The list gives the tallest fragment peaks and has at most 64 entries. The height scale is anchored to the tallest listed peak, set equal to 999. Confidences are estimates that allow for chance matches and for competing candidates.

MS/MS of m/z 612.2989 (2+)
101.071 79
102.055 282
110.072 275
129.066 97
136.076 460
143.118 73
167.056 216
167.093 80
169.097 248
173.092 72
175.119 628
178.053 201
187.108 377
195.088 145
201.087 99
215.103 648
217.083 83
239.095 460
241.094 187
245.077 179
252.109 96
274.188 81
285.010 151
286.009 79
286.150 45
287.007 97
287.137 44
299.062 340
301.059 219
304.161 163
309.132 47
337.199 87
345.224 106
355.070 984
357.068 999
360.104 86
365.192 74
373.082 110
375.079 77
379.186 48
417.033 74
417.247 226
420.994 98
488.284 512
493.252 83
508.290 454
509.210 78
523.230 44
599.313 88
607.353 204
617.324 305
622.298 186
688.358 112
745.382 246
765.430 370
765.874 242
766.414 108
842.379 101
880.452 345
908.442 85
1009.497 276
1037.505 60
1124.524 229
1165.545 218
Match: VDEDGTVYAVR [almost certain]
Chemical formula: C52H82N14O20; Calculated mass: 1222.5830 Da; Precursor error: +0.2 ppm; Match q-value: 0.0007; Precursor neutral mass: 1222.583 Da
Ion assignments: 102.055 is imm. E, 136.076 is imm. Y, 175.119 is y1, 187.108 is a2, 215.103 is b2, 274.188 is y2, 345.224 is y3, 360.104 is internal DED, 508.290 is y4, 607.353 is y5, 765.430 is y7, 880.452 is y8, 1009.497 is y9, 1124.524 is y10

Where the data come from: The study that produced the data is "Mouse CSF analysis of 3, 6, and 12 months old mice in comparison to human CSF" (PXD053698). Organisms in this study: Homo sapiens and Mus musculus. Proteolysis: trypsin. Mass spectrometer Q Exactive, fragmentation HCD.